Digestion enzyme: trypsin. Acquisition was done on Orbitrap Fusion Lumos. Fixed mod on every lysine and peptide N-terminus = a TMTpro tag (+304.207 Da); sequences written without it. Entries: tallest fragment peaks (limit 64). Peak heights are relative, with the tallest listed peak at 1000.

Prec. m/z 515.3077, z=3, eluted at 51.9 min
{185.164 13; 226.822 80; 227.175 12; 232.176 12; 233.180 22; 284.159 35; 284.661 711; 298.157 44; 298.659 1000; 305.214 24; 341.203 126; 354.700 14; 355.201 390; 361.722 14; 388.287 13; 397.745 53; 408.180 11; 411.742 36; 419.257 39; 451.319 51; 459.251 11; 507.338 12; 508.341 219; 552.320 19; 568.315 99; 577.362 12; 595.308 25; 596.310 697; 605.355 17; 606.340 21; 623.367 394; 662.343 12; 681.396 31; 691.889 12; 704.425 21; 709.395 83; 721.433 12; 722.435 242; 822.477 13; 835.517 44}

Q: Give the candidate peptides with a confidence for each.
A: RTM[+15.9949]IVGDK, fairly high, 90%

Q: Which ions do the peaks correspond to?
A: y3 (623.367), b3(2+) (355.201), y4 (722.435), b3 (709.395), y1 (451.319), y5 (835.517), b4(2+) (411.742), a3 (681.396), intact tag (305.214), y3-17 (606.340), y4-18 (704.425), y3-18 (605.355), y4(2+) (361.722), b4 (822.477)

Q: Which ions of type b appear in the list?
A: b3 and b4.

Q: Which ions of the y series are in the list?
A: y1, y3, y4 and y5.